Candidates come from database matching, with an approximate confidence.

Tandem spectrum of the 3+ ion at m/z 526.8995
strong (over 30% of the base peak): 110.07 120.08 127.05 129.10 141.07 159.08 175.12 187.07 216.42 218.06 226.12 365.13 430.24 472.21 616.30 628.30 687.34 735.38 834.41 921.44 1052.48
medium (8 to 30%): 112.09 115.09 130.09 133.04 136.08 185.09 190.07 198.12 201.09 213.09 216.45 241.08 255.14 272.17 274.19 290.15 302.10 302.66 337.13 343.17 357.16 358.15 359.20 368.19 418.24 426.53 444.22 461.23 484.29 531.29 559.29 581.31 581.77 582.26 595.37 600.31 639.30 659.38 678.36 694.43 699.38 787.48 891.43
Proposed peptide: ADDPQMGEGPYKDR
Certainty: near certain
Modifications: none
Calculated mass: 1577.6780 Da
Precursor mass error: -0.9 ppm
Bond coverage: 10 of 13
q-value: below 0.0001
From protein: Syntaxin binding protein 1 (EmuJ_000380500, A0A068Y2M2)
Protein's organism: Echinococcus multilocularis
Neutral mass: 1577.677 Da
Stretches of unproven order: A1-D2, P4-Q5, G7-E8
Peaks accounted for: immonium R-NH3 at 112.09 | immonium Y at 136.08 | a2 at 159.08 | y1 at 175.12 | b2 at 187.07 | y2 at 290.15 | b3 at 302.10 | int. PQM at 357.16 | y6++ at 368.19 | y3 at 418.24 | y11+++ at 426.53 | y8++ at 461.23 | y4 at 581.31 | y10-H2O++ at 581.77 | y10-NH3++ at 582.26 | y11++ at 639.30 | y5 at 678.36 | y6 at 735.38 | y8 at 921.44 | y9 at 1052.48

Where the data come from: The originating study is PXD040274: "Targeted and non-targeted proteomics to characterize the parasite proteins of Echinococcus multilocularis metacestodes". The sample was prepared from Echinococcus multilocularis. Sample conditions: material: metacestode vesicle tissue; method: nanoLC C18, Q Exactive, data-dependent label-free. Proteolysis: trypsin. The data were collected using HCD fragmentation.